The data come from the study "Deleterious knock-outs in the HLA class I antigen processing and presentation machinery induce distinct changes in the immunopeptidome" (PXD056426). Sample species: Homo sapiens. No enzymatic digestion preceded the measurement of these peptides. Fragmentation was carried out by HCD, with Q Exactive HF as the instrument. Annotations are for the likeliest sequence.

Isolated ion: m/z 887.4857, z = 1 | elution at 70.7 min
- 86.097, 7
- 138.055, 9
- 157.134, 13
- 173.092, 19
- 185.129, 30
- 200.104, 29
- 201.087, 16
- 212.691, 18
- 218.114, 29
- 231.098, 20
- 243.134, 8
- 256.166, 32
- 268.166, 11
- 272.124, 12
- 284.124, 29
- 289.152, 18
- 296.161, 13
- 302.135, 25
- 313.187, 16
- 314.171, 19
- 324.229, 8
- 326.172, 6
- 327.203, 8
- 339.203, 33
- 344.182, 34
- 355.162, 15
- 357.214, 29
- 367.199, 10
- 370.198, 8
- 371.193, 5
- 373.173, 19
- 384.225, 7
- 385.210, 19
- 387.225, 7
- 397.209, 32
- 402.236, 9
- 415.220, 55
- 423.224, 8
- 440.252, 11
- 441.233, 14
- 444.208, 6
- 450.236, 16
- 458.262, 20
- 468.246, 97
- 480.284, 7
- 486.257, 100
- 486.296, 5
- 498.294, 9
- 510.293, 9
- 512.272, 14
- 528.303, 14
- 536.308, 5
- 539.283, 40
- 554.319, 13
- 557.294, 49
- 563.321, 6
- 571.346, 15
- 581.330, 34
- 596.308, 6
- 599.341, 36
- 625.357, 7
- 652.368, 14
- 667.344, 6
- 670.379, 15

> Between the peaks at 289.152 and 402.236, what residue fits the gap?
Taking the difference yields 113.084, in agreement with leucine or isoleucine (L/I), residue mass 113.084.

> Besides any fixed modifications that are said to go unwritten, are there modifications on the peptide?
No modifications to list.

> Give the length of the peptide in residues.
The peptide has 9 residues.

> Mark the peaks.
86.097 → immonium L/I
157.134 → a2
173.092 → int AT
185.129 → b2
200.104 → y2-H2O
218.114 → y2
231.098 → int TE
243.134 → int EL
256.166 → b3
284.124 → int ATE-H2O
289.152 → y3
296.161 → int ELA-H2O
302.135 → int ATE
313.187 → int LAQ
314.171 → int ELA
326.172 → int TEL-H2O
339.203 → b4-H2O
344.182 → int TEL
357.214 → b4
384.225 → y4-H2O
385.210 → y4-NH3
402.236 → y4
415.220 → int IATE
458.262 → a5
468.246 → b5-H2O
486.257 → b5
571.346 → a6
581.330 → b6-H2O
599.341 → b6
652.368 → b7-H2O
670.379 → b7

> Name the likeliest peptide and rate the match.
AIATELAQA
Probability: 99%

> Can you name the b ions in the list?
b2, b3, b4, b5, b6 and b7.

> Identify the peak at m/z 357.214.
Peak m/z 357.214 -> b4: the first 4 residues (AIAT), charge 1+.